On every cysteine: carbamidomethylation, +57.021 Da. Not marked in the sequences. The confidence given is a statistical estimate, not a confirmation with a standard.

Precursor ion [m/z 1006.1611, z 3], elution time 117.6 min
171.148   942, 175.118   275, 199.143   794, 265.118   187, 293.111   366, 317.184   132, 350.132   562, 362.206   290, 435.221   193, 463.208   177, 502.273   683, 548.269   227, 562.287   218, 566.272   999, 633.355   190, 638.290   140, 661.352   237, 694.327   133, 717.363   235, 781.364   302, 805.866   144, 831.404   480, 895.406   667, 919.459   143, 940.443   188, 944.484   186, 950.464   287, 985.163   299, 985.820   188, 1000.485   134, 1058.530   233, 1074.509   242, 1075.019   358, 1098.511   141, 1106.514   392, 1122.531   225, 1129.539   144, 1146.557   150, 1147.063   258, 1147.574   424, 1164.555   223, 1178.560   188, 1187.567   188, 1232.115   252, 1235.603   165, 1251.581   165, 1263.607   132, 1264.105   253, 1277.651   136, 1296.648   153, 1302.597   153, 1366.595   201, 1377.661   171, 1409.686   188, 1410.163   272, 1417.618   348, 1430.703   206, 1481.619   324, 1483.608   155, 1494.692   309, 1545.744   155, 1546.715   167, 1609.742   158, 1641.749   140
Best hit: unknown
Neutral mass: 3015.461 Da

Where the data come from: For digestion, trypsin was used. MS/MS acquired on Q Exactive.